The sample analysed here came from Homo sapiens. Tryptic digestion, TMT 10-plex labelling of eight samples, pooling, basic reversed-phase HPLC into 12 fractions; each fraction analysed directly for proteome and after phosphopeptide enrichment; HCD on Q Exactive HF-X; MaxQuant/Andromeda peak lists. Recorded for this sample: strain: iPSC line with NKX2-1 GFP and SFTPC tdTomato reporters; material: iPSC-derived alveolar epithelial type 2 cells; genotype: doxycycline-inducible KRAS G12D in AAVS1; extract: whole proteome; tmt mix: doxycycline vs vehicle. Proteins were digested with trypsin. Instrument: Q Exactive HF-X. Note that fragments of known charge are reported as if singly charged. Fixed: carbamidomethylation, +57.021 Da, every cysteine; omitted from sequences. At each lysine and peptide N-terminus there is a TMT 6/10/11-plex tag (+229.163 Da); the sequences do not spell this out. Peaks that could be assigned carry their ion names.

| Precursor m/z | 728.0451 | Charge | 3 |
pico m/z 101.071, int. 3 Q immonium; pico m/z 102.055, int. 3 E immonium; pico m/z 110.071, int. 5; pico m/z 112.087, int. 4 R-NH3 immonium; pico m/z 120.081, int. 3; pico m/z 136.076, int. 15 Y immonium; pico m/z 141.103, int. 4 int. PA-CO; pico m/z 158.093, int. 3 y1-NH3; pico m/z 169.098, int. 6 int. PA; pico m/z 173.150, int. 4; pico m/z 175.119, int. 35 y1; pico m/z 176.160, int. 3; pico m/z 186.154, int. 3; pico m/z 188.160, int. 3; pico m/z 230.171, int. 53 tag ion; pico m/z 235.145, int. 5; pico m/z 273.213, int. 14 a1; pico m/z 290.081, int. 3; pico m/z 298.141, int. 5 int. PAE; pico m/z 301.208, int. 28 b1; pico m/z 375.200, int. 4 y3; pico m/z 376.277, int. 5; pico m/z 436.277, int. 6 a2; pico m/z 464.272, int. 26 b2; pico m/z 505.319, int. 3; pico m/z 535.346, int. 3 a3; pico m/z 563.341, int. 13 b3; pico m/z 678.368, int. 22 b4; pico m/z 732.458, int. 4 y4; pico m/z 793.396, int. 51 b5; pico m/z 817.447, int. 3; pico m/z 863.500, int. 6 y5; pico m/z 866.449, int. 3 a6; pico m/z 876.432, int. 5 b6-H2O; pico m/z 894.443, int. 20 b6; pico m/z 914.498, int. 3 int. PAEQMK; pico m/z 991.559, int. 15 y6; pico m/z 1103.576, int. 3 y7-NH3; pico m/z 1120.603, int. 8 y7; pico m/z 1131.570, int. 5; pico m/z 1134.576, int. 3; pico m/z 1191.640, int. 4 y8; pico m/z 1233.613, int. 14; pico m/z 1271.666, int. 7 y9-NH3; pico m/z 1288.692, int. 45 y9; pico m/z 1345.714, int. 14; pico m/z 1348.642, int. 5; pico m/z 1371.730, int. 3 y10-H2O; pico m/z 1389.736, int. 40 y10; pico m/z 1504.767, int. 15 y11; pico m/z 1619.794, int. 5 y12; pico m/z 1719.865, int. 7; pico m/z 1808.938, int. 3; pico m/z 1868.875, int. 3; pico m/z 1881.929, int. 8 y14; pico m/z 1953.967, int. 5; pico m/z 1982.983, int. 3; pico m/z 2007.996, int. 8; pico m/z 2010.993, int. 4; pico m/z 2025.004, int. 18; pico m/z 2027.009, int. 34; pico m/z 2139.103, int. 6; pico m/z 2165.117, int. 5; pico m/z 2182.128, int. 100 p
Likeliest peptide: AYVDDTPAEQMKAER 99%
PTMs: only the fixed ones | Molecular formula: C88[13C]8H154N22[15N]2O31S | Share of listed intensity explained: 77% | Cleavages seen: 13 of 14 | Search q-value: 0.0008 | Protein: Bifunctional glutamate/proline--tRNA ligase (EPRS1, P07814) | Order taken from the database: A13-E14